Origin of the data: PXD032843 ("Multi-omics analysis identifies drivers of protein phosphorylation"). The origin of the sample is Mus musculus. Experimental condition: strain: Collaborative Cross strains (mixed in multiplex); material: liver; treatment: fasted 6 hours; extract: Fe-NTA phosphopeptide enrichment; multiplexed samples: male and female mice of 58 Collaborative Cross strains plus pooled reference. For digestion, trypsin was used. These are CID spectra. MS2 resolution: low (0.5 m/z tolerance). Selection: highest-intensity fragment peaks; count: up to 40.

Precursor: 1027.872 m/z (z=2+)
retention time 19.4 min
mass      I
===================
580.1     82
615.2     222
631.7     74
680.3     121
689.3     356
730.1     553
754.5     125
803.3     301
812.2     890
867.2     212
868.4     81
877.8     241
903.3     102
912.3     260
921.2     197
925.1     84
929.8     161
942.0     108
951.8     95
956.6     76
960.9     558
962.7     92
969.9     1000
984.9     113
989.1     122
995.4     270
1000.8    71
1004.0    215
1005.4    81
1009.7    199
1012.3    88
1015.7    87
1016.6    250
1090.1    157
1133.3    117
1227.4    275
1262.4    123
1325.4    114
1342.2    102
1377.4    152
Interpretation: (tmt)-VNGDDHHEEDMDMS(ph)D (99%)
Backbone bonds with an ion: 8 of 14
From protein: Serine and arginine-rich splicing factor 11 (Srsf11, E9Q6E5)
Protein positions: 497-511
Organism: Mus musculus
Observed mass: 2053.729 Da
Interpreted peaks: 580.1: y5-H3PO4 | 615.2: b4 | 631.7: b9^2 | 689.3: b10^2 | 730.1: b5 | 812.2: b12^2 | 867.2: b6 | 868.4: b6 M+1 | 877.8: b13^2 | 912.3: b14-H3PO4^2 | 1090.1: y9-H3PO4 | 1133.3: b8 | 1227.4: y10-H3PO4 | 1262.4: b9 | 1325.4: y10 | 1342.2: y11-H3PO4 | 1377.4: b10